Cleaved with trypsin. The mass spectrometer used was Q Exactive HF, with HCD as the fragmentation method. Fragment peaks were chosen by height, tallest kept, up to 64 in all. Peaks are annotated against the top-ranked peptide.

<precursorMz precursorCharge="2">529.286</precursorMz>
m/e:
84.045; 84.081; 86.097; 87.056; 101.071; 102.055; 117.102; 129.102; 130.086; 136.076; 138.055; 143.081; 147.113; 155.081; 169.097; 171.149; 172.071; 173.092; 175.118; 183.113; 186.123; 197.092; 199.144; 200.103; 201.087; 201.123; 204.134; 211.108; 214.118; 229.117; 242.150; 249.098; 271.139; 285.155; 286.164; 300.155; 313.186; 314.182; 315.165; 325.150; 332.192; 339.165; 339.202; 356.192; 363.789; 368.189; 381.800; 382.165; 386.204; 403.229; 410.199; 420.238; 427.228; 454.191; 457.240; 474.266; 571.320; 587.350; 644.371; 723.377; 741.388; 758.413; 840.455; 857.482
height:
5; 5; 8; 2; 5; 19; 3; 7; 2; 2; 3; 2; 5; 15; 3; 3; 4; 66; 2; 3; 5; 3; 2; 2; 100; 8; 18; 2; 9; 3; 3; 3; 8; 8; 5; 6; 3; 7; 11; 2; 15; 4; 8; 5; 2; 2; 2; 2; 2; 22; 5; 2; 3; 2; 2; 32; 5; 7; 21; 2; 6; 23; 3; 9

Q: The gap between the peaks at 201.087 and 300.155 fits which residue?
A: Measured gap 99.068 versus residue mass 99.068: a match to valine (V).

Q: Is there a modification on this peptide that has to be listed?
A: Negative.

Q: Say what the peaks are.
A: y1 +K (147.113) | y2 +G (204.134) | y3 +Q (332.192) | y4 +A (403.229) | y5 +A (474.266) | y6 +L (587.350) | y7 +G (644.371) | y8 +N (758.413) | y9 +V (857.482) | b2 +AE (201.087) | b3 +V (300.155) | y1-H2O (129.102) | y1-NH3 (130.086) | y2-H2O (186.123) | y3-H2O (314.182) | y3-NH3 (315.165) | y4-NH3 (386.204) | y5-NH3 (457.240) | y8-NH3 (741.388) | y9-NH3 (840.455) | b5-NH3 (454.191) | a2 (173.092) | internal-AA (143.081) | internal-NG (172.071) | internal-AQ (200.103) | internal-EV-CO (201.123) | internal-EV-H2O (211.108) | internal-VN (214.118) | internal-EV (229.117) | internal-GLA (242.150) | internal-VNG (271.139) | internal-NGL (285.155) | internal-GLAA (313.186) | internal-NGLA (356.192) | immonium E-H2O (84.045) | immonium K-NH3 (84.081) | immonium L/I (86.097) | immonium N (87.056) | immonium Q (101.071) | immonium E (102.055)

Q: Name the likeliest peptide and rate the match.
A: AEVNGLAAQGK, very high, 99%

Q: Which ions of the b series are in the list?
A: b2 and b3.

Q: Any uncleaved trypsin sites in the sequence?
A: No.